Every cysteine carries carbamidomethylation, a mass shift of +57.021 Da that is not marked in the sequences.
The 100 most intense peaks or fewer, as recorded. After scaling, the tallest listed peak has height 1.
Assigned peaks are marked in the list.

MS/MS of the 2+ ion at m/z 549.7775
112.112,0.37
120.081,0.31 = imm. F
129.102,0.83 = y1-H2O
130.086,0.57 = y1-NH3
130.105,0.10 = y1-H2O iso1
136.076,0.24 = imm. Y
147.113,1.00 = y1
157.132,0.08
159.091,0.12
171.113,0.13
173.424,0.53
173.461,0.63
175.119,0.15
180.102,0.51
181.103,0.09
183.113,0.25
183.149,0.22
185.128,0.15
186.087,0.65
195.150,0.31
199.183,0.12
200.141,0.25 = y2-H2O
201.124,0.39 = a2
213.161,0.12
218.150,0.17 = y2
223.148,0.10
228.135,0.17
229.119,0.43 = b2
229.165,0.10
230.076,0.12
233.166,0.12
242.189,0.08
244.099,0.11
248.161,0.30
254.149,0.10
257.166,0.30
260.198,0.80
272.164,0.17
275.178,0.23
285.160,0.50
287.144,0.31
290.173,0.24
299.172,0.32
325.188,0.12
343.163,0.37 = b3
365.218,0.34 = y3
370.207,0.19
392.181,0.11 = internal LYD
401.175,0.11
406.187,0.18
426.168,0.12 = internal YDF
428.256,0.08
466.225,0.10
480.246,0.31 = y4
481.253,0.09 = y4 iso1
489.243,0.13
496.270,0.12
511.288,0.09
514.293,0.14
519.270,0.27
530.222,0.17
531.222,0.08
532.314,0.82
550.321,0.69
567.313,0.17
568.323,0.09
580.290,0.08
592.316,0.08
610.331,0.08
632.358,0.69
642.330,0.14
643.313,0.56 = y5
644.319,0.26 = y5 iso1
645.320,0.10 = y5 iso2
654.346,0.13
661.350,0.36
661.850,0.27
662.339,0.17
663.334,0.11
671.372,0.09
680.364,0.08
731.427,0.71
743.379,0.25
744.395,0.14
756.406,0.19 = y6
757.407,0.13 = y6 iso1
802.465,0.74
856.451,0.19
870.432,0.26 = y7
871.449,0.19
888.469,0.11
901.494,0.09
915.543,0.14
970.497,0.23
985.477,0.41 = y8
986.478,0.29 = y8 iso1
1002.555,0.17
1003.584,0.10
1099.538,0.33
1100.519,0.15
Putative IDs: {"IDNLYDFAK": "99%"}
Formula: C51H75N11O16
Calculated mass: 1097.5393 Da
Bonds covered: 8 of 8
Protein match: DHHA1 domain protein (HMPREF0397_1870, D5RF85)
Species: Fusobacterium nucleatum
Observed mass: 1097.540 Da
Order not shown by the fragments: none

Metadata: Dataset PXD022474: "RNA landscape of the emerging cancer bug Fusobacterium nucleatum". The biological source of the sample is Fusobacterium nucleatum subsp. nucleatum ATCC 23726. Conditions of this sample: strain: ATCC 23726. The peptides come from proteins digested with trypsin. The instrument in this experiment was Orbitrap Fusion; ions were fragmented by HCD.